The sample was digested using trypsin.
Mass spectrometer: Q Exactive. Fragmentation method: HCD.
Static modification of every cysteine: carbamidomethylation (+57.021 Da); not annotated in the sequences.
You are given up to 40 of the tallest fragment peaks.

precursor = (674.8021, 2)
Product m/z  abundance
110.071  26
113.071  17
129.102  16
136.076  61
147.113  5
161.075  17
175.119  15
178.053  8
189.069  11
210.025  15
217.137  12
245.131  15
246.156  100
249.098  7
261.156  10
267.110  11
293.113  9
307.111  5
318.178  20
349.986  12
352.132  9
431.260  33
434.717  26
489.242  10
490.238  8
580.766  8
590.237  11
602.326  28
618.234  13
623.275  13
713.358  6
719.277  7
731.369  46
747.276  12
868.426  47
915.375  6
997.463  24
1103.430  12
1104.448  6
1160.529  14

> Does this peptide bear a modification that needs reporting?
None.

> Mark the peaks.
y1	175.119
y2	246.156
y4	489.242
y5	602.326
y6	731.369
y7	868.426
y7(2+)	434.717
y8	997.463
y9	1160.529
y9(2+)	580.766
b2	189.069
b3	352.132
b5	618.234
b6	747.276
y6-H2O	713.358
y8-H2O(2+)	490.238
a2	161.075
a5	590.237
a6	719.277
internal EH-H2O	249.098
internal EH	267.110
internal YE	293.113
Imm-H	110.071
Imm-Y	136.076

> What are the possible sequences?
GMYEHELQDAR
Conf.: very strong, 99%

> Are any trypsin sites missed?
Zero.

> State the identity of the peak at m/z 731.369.
m/z 731.369 = y6; the last 6 residues (ELQDAR), charge 1+.